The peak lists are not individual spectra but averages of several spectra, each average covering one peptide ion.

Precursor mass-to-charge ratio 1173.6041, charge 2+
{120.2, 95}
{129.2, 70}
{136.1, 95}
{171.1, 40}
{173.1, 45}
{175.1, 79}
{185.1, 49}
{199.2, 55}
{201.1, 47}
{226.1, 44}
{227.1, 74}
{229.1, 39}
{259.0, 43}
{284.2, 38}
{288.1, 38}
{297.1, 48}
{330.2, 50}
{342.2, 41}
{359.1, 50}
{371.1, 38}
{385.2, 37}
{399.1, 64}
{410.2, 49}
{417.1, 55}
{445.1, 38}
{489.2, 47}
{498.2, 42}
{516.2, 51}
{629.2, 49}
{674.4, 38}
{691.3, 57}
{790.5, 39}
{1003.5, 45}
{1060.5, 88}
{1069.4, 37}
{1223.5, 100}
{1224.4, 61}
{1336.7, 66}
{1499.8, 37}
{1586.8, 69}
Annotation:
- y1, 175.1
- y2, 288.1
- y6, 691.3
- y7, 790.5
- y9, 1003.5
- y10, 1060.5
- y11, 1223.5
- y12, 1336.7
- y13, 1499.8
- y14, 1586.8
- b2-H2O, 259.0
- b3-H2O, 330.2
- b4-H2O, 417.1
- b5-H2O, 516.2
- b6-H2O, 629.2
- Imm-Y, 136.1
- y11 iso1, 1224.4
What it could be: {"EM(ox)ASVLLSYLYGNVVSSTQIR": 0.99}
Share of listed intensity explained: 48%; Backbone bonds with an ion: 10 of 20

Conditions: The sample comes from Zea mays. MS/MS fragmentation: HCD. MS2 resolution: low (0.5 m/z tolerance).